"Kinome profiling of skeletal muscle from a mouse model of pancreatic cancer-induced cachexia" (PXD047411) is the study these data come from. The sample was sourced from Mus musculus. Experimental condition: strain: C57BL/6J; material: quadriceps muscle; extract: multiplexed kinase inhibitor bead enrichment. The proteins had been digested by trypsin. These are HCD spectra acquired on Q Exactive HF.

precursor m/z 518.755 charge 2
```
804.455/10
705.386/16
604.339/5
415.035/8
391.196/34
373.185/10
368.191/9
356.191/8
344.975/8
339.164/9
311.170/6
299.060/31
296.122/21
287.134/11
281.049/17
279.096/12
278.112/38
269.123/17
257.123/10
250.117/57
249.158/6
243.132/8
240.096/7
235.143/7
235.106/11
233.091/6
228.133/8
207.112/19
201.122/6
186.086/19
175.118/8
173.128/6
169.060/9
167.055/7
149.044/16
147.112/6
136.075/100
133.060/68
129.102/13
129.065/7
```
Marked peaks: 133.060 (y1), 136.075 (Imm-Y), 169.060 (b2-NH3), 186.086 (b2), 269.123 (b3-H2O), 278.112 (y2-H2O), 279.096 (y2-NH3), 287.134 (b3), 296.122 (y2), 356.191 (int(VQQ)), 368.191 (b4-H2O), 391.196 (int(QVY))
ID: GQTVQQVYN
Confidence: 0.98
Modified residues: none
Formula: C44H69N13O16
Explained intensity: 52%
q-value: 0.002
Precursor neutral mass: 1035.495 Da
Peptide ends: one end was not made by the enzyme
Residues the ladder does not order: G1-Q2, V4-V7